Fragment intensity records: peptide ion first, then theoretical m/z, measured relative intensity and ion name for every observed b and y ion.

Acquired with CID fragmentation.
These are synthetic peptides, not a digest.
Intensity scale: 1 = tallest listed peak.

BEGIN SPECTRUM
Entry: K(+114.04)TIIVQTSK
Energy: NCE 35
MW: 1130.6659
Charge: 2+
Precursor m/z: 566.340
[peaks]
- 234.145 | 0.090 (y2)
- 281.663 | 0.010 (y5²⁺)
- 335.193 | 0.250 (y3)
- 338.205 | 0.010 (y6²⁺)
- 344.193 | 0.280 (b2)
- 394.747 | 0.030 (y7²⁺)
- 445.271 | 0.100 (y8²⁺)
- 457.277 | 0.460 (b3)
- 463.251 | 0.280 (y4)
- 493.287 | 0.020 (b8²⁺)
- 562.320 | 0.030 (y5)
- 669.429 | 0.220 (b5)
- 675.404 | 0.750 (y6)
- 788.488 | 1.000 (y7)
- 797.488 | 0.130 (b6)
- 889.535 | 0.170 (y8)
- 898.536 | 0.090 (b7)
- 985.568 | 0.060 (b8)
END SPECTRUM

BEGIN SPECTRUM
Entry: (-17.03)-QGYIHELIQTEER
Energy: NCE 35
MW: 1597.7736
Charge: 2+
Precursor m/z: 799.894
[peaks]
- 304.162 | 0.170 (y2)
- 433.204 | 0.040 (y3)
- 445.208 | 0.010 (b4)
- 534.252 | 0.230 (y4)
- 577.794 | 0.660 (y9²⁺)
- 582.267 | 0.470 (b5)
- 583.796 | 0.100 (b10²⁺)
- 634.336 | 0.070 (y10²⁺)
- 662.310 | 0.530 (y5)
- 711.310 | 0.700 (b6)
- 712.838 | 0.200 (b12²⁺)
- 715.867 | 0.030 (y11²⁺)
- 775.394 | 0.640 (y6)
- 824.394 | 0.500 (b7)
- 888.479 | 0.880 (y7)
- 937.478 | 0.370 (b8)
- 1017.521 | 1.000 (y8)
- 1065.536 | 0.170 (b9)
- 1154.580 | 0.350 (y9)
- 1166.584 | 0.020 (b10)
- 1267.664 | 0.010 (y10)
- 1295.627 | 0.090 (b11)
- 1424.669 | 0.050 (b12)
END SPECTRUM

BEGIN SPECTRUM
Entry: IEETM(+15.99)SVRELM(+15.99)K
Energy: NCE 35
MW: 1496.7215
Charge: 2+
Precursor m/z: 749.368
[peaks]
- 563.783 | 0.500 (y9²⁺)
- 628.305 | 1.000 (y10²⁺)
- 676.315 | 0.500 (b11²⁺)
- 692.376 | 0.500 (y5)
- 692.826 | 0.250 (y11²⁺)
- 707.292 | 0.250 (b6)
- 1091.504 | 0.500 (b9)
- 1204.588 | 0.750 (b10)
- 1351.623 | 0.250 (b11)
END SPECTRUM

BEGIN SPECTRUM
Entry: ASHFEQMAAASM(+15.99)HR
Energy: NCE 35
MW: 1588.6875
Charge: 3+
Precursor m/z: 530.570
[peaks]
- 175.119 | 0.194 (y1)
- 230.110 | 0.056 (y3²⁺)
- 273.626 | 0.083 (y4²⁺)
- 286.627 | 0.028 (b5²⁺)
- 296.135 | 0.083 (b3)
- 309.145 | 0.194 (y5²⁺)
- 312.178 | 0.167 (y2)
- 344.663 | 0.222 (y6²⁺)
- 350.656 | 0.056 (b6²⁺)
- 380.182 | 0.194 (y7²⁺)
- 416.176 | 0.278 (b7²⁺)
- 443.204 | 0.250 (b4)
- 445.702 | 0.111 (y8²⁺)
- 451.695 | 0.278 (b8²⁺)
- 459.213 | 0.194 (y3)
- 487.213 | 0.472 (b9²⁺)
- 509.731 | 0.972 (y9²⁺)
- 522.732 | 1.000 (b10²⁺)
- 546.245 | 0.527 (y4)
- 566.248 | 0.056 (b11²⁺)
- 572.246 | 0.083 (b5)
- 574.253 | 0.222 (y10²⁺)
- 617.282 | 0.722 (y5)
- 639.766 | 0.056 (b12²⁺)
- 647.787 | 0.805 (y11²⁺)
- 688.320 | 0.833 (y6)
- 700.305 | 0.222 (b6)
- 708.295 | 0.167 (b13²⁺)
- 716.316 | 0.222 (y12²⁺)
- 759.357 | 0.250 (y7)
- 831.345 | 0.194 (b7)
- 890.397 | 0.028 (y8)
- 902.383 | 0.167 (b8)
- 973.420 | 0.111 (b9)
END SPECTRUM

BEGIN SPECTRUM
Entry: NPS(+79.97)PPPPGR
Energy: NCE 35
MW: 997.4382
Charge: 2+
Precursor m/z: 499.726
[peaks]
- 175.119 | 0.060 (y1)
- 212.103 | 0.120 (b2)
- 232.140 | 0.010 (y2)
- 262.153 | 0.050 (y5²⁺)
- 310.679 | 0.760 (y6²⁺)
- 329.193 | 0.090 (y3)
- 379.101 | 0.510 (b3)
- 394.179 | 0.280 (y7²⁺)
- 426.246 | 0.320 (y4)
- 442.705 | 0.960 (y8²⁺)
- 476.154 | 0.110 (b4)
- 523.299 | 0.080 (y5)
- 573.207 | 0.040 (b5)
- 620.352 | 1.000 (y6)
- 670.260 | 0.010 (b6)
- 787.350 | 0.070 (y7)
END SPECTRUM

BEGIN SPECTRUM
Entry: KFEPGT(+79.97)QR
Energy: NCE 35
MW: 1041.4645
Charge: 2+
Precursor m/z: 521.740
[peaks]
- 175.119 | 0.050 (y1)
- 276.171 | 0.080 (b2)
- 303.178 | 0.340 (y2)
- 319.637 | 0.020 (y5²⁺)
- 370.654 | 0.030 (b6²⁺)
- 405.213 | 0.610 (b3)
- 434.684 | 0.010 (b7²⁺)
- 457.692 | 0.050 (y7²⁺)
- 484.192 | 0.030 (y3)
- 502.266 | 0.060 (b4)
- 541.213 | 0.110 (y4)
- 559.287 | 0.020 (b5)
- 638.266 | 1.000 (y5)
- 740.302 | 0.030 (b6)
- 767.308 | 0.040 (y6)
- 868.360 | 0.030 (b7)
- 914.377 | 0.230 (y7)
END SPECTRUM

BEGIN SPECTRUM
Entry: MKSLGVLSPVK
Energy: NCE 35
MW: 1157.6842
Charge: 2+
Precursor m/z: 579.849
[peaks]
- 246.181 | 0.020 (y2)
- 260.143 | 0.160 (b2)
- 343.234 | 0.080 (y3)
- 347.175 | 0.060 (b3)
- 430.266 | 0.200 (y4)
- 460.259 | 0.080 (b4)
- 506.797 | 0.030 (b10²⁺)
- 514.329 | 0.140 (y10²⁺)
- 517.280 | 0.040 (b5)
- 543.350 | 0.170 (y5)
- 616.349 | 0.100 (b6)
- 642.419 | 0.080 (y6)
- 699.440 | 0.280 (y7)
- 729.433 | 0.130 (b7)
- 812.524 | 0.190 (y8)
- 816.465 | 0.060 (b8)
- 899.556 | 1.000 (y9)
- 1012.586 | 0.080 (b10)
- 1027.651 | 0.040 (y10)
END SPECTRUM

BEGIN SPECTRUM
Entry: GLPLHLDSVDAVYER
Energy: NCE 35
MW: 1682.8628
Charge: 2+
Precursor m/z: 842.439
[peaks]
- 373.713 | 0.070 (b7²⁺)
- 467.225 | 0.060 (y3)
- 518.309 | 0.080 (b5)
- 559.796 | 0.020 (b11²⁺)
- 566.293 | 0.020 (y4)
- 609.330 | 0.010 (b12²⁺)
- 631.393 | 0.120 (b6)
- 637.330 | 0.150 (y5)
- 652.318 | 0.290 (y11²⁺)
- 708.859 | 0.020 (y12²⁺)
- 746.420 | 0.070 (b7)
- 752.357 | 0.080 (y6)
- 757.386 | 1.000 (y13²⁺)
- 813.928 | 0.020 (y14²⁺)
- 833.452 | 0.180 (b8)
- 851.426 | 0.030 (y7)
- 932.520 | 0.040 (b9)
- 938.458 | 0.150 (y8)
- 1047.547 | 0.110 (b10)
- 1053.485 | 0.330 (y9)
- 1118.584 | 0.030 (b11)
- 1166.569 | 0.300 (y10)
- 1217.652 | 0.070 (b12)
- 1303.628 | 0.130 (y11)
- 1380.716 | 0.010 (b13)
- 1416.712 | 0.030 (y12)
- 1509.758 | 0.020 (b14)
- 1513.765 | 0.010 (y13)
END SPECTRUM

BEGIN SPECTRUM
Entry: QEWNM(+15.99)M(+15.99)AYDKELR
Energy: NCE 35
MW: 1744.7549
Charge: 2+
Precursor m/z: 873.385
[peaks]
- 288.203 | 0.049 (y2)
- 412.219 | 0.037 (y6²⁺)
- 417.246 | 0.025 (y3)
- 444.188 | 0.037 (b3)
- 545.341 | 0.185 (y4)
- 594.773 | 0.025 (y9²⁺)
- 651.794 | 0.025 (y10²⁺)
- 660.367 | 0.074 (y5)
- 705.266 | 0.037 (b5)
- 729.787 | 0.012 (b11²⁺)
- 744.834 | 0.111 (y11²⁺)
- 786.329 | 0.037 (b12²⁺)
- 809.355 | 1.000 (y12²⁺)
- 823.431 | 0.074 (y6)
- 852.302 | 0.049 (b6)
- 894.468 | 0.037 (y7)
- 1041.503 | 0.025 (y8)
- 1188.539 | 0.025 (y9)
- 1201.429 | 0.025 (b9)
- 1458.566 | 0.025 (b11)
- 1571.651 | 0.012 (b12)
END SPECTRUM

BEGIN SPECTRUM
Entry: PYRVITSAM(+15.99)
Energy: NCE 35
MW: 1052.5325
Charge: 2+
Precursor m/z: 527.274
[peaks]
- 166.053 | 0.380 (y1)
- 237.090 | 0.300 (y2)
- 261.123 | 0.020 (b2)
- 324.122 | 0.220 (y3)
- 365.716 | 0.030 (b6²⁺)
- 409.232 | 0.030 (b7²⁺)
- 417.224 | 0.150 (b3)
- 425.170 | 0.650 (y4)
- 444.751 | 0.100 (b8²⁺)
- 516.293 | 0.110 (b4)
- 538.254 | 0.050 (y5)
- 629.377 | 1.000 (b5)
- 637.323 | 0.080 (y6)
- 730.425 | 0.440 (b6)
- 793.424 | 0.110 (y7)
- 817.457 | 0.340 (b7)
- 888.494 | 0.920 (b8)
- 956.487 | 0.040 (y8)
END SPECTRUM

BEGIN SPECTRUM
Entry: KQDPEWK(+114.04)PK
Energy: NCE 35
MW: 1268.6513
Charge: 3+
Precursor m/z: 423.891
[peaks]
- 147.113 | 0.030 (y1)
- 186.598 | 0.030 (b3²⁺)
- 235.124 | 0.020 (b4²⁺)
- 243.655 | 0.090 (y3²⁺)
- 244.166 | 0.340 (y2)
- 257.161 | 0.030 (b2)
- 299.645 | 0.110 (b5²⁺)
- 336.695 | 0.350 (y4²⁺)
- 372.188 | 0.490 (b3)
- 392.685 | 0.120 (b6²⁺)
- 401.216 | 0.040 (y5²⁺)
- 449.743 | 1.000 (y6²⁺)
- 469.241 | 0.060 (b4)
- 486.303 | 0.280 (y3)
- 507.256 | 0.040 (y7²⁺)
- 513.754 | 0.360 (b7²⁺)
- 562.280 | 0.050 (b8²⁺)
- 571.285 | 0.040 (y8²⁺)
- 598.283 | 0.260 (b5)
- 672.383 | 0.220 (y4)
- 784.362 | 0.070 (b6)
- 801.425 | 0.020 (y5)
END SPECTRUM

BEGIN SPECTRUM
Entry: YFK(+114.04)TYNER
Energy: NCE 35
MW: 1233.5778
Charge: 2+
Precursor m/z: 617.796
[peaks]
- 175.119 | 0.030 (y1)
- 304.162 | 0.070 (y2)
- 311.139 | 0.090 (b2)
- 341.661 | 0.020 (y5²⁺)
- 409.198 | 0.050 (b5²⁺)
- 418.204 | 0.190 (y3)
- 462.730 | 0.920 (y6²⁺)
- 466.219 | 0.030 (b6²⁺)
- 530.740 | 0.050 (b7²⁺)
- 536.265 | 0.360 (y7²⁺)
- 553.277 | 0.720 (b3)
- 581.268 | 0.370 (y4)
- 654.325 | 0.160 (b4)
- 682.315 | 1.000 (y5)
- 817.388 | 0.030 (b5)
- 924.453 | 0.550 (y6)
- 931.431 | 0.050 (b6)
- 1060.473 | 0.070 (b7)
- 1071.522 | 0.030 (y7)
END SPECTRUM

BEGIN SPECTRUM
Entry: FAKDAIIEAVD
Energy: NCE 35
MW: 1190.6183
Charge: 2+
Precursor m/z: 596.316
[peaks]
- 219.113 | 0.020 (b2)
- 233.113 | 0.080 (y2)
- 304.150 | 0.060 (y3)
- 347.208 | 0.040 (b3)
- 433.193 | 0.230 (y4)
- 444.745 | 0.100 (b8²⁺)
- 462.235 | 0.020 (b4)
- 480.263 | 1.000 (b9²⁺)
- 487.264 | 0.020 (y9²⁺)
- 522.782 | 0.040 (y10²⁺)
- 529.798 | 0.920 (b10²⁺)
- 533.272 | 0.080 (b5)
- 546.277 | 0.210 (y5)
- 646.356 | 0.260 (b6)
- 659.361 | 0.030 (y6)
- 730.398 | 0.010 (y7)
- 759.440 | 0.450 (b7)
- 845.425 | 0.010 (y8)
- 888.483 | 0.240 (b8)
- 959.520 | 0.390 (b9)
- 973.520 | 0.040 (y9)
END SPECTRUM